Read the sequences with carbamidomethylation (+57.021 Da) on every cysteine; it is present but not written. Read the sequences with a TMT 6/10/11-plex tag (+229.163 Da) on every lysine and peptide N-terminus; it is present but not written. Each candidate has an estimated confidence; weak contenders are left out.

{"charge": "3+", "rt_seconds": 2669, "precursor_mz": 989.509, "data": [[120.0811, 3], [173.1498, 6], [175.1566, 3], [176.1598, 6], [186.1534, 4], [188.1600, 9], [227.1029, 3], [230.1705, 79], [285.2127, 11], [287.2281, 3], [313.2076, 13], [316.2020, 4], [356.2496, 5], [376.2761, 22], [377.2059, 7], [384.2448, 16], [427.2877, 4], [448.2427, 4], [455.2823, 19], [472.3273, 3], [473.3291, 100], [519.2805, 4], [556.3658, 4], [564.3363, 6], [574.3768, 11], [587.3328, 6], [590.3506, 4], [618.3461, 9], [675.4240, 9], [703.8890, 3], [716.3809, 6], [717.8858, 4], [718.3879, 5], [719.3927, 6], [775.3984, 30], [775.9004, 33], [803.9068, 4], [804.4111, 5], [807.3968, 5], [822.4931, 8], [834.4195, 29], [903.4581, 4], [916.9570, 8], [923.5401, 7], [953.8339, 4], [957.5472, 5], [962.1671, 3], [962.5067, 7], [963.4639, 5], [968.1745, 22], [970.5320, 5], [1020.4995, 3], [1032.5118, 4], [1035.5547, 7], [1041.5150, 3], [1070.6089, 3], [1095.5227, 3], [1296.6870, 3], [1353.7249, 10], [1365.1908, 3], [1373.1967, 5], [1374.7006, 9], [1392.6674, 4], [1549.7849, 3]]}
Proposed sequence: M[Oxidation]AAYTDEGGKDGPEFTFTTPK
Confidence: 99%
Explained intensity: 62% | Source protein: Interleukin-6 receptor subunit beta (Il6st, Q00560) | Protein positions: 590-610 | Protein's organism: Mus musculus | Neutral mass: 2965.505 Da
Labelled peaks:
| m/z | ion |
|---|---|
| 473.3291 | y(2) |
| 230.1705 | tag ion |
| 834.4195 | b(6)-CH4SO |
| 376.2761 | y(1) |
| 968.1745 | parent-CH4SO³⁺ |
| 455.2823 | b(3)-CH4SO |
| 384.2448 | b(2)-CH4SO |
| 574.3768 | y(3) |
| 1353.7249 | y(10) |
| 675.4240 | y(4) |
| 618.3461 | b(4)-CH4SO |
| 822.4931 | y(5) |
| 923.5401 | y(6) |
| 377.2059 | b(1) |
| 719.3927 | b(5)-CH4SO |
| 587.3328 | int(GGKD) |
| 963.4639 | b(7)-CH4SO |
| 807.3968 | b(11)²⁺ |
| 970.5320 | y(14)²⁺ |
| 448.2427 | b(2) |
| 519.2805 | b(3) |
| 556.3658 | y(3)-H2O |
| 120.0811 | immonium F |
| 1549.7849 | b(11)-CH4SO |
| 1070.6089 | y(7) |

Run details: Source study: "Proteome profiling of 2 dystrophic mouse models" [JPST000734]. The material is from Mus musculus. Experimental condition: strain: C57BL/6 background; material: tibialis anterior muscle; health: mixed: healthy and Duchenne muscular dystrophy models; multiplexed genotypes: wild type, mdx, mdx52 (3 mice each); fraction: IEF fraction 39. Digestion protease: trypsin. Instrument and fragmentation method: Q Exactive, HCD.